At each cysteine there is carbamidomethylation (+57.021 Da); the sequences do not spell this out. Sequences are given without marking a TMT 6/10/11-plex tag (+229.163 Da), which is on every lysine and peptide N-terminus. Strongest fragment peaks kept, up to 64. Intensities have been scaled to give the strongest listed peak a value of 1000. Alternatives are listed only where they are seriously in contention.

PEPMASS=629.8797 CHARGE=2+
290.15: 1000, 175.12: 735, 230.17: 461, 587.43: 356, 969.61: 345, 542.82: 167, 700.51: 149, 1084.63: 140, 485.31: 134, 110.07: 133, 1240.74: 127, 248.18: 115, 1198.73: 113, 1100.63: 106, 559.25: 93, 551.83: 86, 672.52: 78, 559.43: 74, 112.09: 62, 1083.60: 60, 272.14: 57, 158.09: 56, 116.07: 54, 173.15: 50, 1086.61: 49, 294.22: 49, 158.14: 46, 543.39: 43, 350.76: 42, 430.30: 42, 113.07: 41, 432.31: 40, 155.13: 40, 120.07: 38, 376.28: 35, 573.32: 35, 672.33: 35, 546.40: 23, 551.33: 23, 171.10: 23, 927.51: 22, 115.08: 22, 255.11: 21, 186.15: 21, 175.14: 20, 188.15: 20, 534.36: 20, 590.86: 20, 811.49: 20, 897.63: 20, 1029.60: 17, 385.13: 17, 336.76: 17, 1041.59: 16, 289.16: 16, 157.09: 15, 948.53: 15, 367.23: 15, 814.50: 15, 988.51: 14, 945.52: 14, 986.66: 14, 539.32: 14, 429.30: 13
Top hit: KLPGDDR
Certainty: 70%
Neutral mass: 1257.745 Da
Marked peaks: 112.09 immonium R-NH3; 158.09 y1-NH3; 175.12 y1; 230.17 whole tag; 272.14 y2-H2O; 290.15 y2; 385.13 int(PGDD); 485.31 b5++; 542.82 b6++; 559.25 y5; 559.43 a1; 587.43 b1; 672.33 y6; 672.52 a2; 700.51 b2; 969.61 b5

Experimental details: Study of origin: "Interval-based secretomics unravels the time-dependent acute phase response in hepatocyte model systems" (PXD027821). Species of origin: Homo sapiens. Conditions of this sample: material: secretome (cell culture supernatant). The peptides come from proteins digested with trypsin. The mass spectrometer was Q Exactive.